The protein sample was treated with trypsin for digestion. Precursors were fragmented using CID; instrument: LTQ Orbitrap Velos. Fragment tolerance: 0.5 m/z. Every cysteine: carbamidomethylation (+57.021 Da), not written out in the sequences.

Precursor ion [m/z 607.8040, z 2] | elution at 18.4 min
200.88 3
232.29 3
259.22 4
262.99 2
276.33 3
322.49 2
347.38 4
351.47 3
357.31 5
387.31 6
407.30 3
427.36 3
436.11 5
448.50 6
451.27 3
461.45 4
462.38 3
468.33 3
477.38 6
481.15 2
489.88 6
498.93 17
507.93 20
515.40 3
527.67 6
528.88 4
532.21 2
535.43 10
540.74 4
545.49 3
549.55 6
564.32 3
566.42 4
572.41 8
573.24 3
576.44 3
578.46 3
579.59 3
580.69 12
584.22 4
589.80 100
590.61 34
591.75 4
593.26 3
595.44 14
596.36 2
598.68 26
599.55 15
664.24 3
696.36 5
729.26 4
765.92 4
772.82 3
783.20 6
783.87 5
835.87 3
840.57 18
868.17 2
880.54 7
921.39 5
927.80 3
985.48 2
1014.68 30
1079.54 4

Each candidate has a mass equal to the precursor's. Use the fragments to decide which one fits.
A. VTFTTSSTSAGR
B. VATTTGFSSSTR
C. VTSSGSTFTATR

Answer C: VTSSGSTFTATR. The number of matched b and y ions is 6 for A, 1 for B and 12 for C.

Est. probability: 99%
Assignments:
y2: 276.33
y4: 448.50
y5: 595.44
y6: 696.36
y8: 840.57
y10: 1014.68
y10++: 507.93
y2-NH3: 259.22
y5-NH3: 578.46
y10-H2O++: 498.93
b4-H2O: 357.31
parent-H2O++: 598.68
y5 M+1: 596.36